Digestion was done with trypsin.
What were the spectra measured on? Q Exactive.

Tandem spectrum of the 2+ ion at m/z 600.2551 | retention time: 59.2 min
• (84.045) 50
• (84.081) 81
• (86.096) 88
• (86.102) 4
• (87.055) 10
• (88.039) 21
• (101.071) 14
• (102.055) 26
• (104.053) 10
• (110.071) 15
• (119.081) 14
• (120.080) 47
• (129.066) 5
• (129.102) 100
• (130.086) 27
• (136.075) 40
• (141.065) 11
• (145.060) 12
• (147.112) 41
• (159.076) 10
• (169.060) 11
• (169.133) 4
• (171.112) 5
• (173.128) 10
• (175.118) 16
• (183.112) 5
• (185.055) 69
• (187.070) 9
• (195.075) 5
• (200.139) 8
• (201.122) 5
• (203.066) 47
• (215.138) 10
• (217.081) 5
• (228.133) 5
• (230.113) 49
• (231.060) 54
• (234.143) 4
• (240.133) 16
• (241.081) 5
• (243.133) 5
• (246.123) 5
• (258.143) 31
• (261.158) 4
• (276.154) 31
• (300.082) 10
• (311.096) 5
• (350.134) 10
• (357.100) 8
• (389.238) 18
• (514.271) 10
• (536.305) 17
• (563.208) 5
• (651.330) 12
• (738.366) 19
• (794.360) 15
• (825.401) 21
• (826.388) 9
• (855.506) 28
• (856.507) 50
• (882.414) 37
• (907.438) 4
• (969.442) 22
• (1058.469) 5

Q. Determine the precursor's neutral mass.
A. In daltons, 1198.496, from (m/z − 1.00728) × 2.

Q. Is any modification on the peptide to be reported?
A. No, none to report.

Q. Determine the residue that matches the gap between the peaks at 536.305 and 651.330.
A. That is a gap of 115.025, so it matches aspartate (D) (residue mass 115.027).

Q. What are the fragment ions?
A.
* 129.10 = y1-H2O+
* 86.10 = imm L/I
* 84.08 = imm K-NH3
* 231.06 = b2+
* 84.05 = imm E-H2O
* 120.08 = imm F
* 203.07 = a2+
* 147.11 = y1+
* 882.41 = y8+
* 258.14 = y2-H2O+
* 276.15 = y2+
* 130.09 = y1-NH3+
* 102.06 = imm E
* 969.44 = y9+
* 825.40 = y7+
* 88.04 = a1+
* 738.37 = y6+
* 389.24 = y3+
* 536.31 = y4+
* 651.33 = y5+
* 145.06 = internal SG
* 215.14 = internal IE-CO
* 300.08 = b3-H2O+
* 350.13 = internal SDF
* 357.10 = b4-H2O+
* 243.13 = internal IE
* 261.16 = internal FI

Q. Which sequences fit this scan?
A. DDSGSSDFIEK (prob. 0.99)

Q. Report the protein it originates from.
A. Sorting nexin-2 (MEDL_19186, A0A8S3R6G4), residues 196 to 206 (shared; other genes: 1).